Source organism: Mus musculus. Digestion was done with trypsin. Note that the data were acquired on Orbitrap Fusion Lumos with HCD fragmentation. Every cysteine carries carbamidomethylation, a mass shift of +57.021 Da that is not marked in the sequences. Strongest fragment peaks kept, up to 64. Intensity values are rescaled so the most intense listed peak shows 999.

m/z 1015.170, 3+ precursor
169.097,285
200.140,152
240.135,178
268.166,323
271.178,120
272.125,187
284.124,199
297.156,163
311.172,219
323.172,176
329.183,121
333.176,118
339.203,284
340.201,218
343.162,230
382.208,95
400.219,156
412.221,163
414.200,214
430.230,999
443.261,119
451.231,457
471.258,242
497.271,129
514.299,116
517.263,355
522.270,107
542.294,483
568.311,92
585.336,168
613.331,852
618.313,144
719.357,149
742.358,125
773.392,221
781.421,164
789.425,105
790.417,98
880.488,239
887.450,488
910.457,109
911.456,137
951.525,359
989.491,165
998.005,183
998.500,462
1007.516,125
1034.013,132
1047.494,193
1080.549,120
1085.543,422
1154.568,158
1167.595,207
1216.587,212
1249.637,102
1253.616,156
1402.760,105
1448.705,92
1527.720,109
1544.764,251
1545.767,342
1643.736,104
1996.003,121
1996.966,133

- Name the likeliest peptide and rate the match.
  KAEAAAAPAVAPGPAQPGHVS[+79.9663]PTPATTSPGEK (prob. 98%)

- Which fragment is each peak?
  169.097  int(AP)
200.140  b2+
240.135  int(AAP)
268.166  int(PAV)
272.125  int(AEA)
284.124  int(PGE)
297.156  int(PAQ)
311.172  b3-H2O+
323.172  int(APGP)
329.183  b3+
333.176  y3+
339.203  int(APAV)
343.162  int(AEAA)
382.208  b4-H2O+
400.219  b4+
412.221  y4-H2O+
430.230  y4+
443.261  a5+
451.231  int(PGPAQ)
471.258  b5+
514.299  a6+
517.263  y5+
542.294  b6+
585.336  a7+
613.331  b7+
618.313  y6+
719.357  y7+
781.421  b9+
880.488  b10+
887.450  y9+
951.525  b11+
998.005  y21-H3PO4++
1085.543  y11+
1154.568  y12-H3PO4+
1544.764  y16-H3PO4+
1545.767  y16-H3PO4+ iso1

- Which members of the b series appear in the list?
  b2, b3, b4, b5, b6, b7, b9, b10 and b11.

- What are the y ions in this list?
  y3, y4, y5, y6, y7, y9 and y11.

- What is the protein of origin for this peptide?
  Numb-like protein (Numbl, O08919), residues 243 to 274.

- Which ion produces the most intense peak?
  The peak at m/z 430.230 is the ion y4+, which here means the last 4 residues (PGEK), charge 1+.